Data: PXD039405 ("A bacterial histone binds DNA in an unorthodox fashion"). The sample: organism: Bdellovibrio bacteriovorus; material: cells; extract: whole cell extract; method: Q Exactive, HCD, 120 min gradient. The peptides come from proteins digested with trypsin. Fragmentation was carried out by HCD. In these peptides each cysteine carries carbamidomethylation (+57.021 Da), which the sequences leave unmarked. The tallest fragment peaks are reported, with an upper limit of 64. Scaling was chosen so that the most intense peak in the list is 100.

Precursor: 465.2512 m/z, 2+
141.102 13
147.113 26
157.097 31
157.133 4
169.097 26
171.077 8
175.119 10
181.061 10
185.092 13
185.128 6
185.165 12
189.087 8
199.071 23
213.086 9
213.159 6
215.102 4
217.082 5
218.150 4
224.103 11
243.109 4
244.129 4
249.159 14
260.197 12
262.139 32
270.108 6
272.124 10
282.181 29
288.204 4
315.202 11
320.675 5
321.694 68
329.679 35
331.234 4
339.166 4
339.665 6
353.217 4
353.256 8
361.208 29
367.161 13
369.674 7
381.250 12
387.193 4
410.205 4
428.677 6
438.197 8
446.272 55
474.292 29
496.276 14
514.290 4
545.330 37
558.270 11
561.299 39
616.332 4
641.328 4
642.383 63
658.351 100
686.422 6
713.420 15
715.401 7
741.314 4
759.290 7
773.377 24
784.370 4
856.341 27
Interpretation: ESAPALVDK - 0.99
Precursor mass error: +1.4 ppm
Matched intensity: 41%
Backbone bonds with an ion: 7 of 8
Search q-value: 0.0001
From protein: Glutamate--cysteine ligase (B9G79_00885, A0A1Z3N419)
Taxon: Bdellovibrio bacteriovorus
Observed mass: 928.488 Da
Residues whose order the peaks leave open: E1-S2
Peak annotations: 147.113 [y1] | 262.139 [y2] | 361.208 [y3] | 474.292 [y4] | 545.330 [y5] | 642.383 [y6] | 321.694 [y6++] | 713.420 [y7] | 217.082 [b2] | 244.129 [y2-H2O] | 199.071 [b2-H2O] | 270.108 [b3-H2O] | 367.161 [b4-H2O] | 438.197 [b5-H2O] | 189.087 [a2] | 282.181 [int(PAL)] | 353.217 [int(APAL)] | 381.250 [int(PALV)] | 496.276 [int(PALVD)]
Probably mixed in: GVDPDGTLR (2+, m/z 465.24): 157.097 [b2] | 175.119 [y1] | 272.124 [b3] | 288.204 [y2] | 446.272 [y4] | 561.299 [y5] | 658.351 [y6] | 773.377 [y7]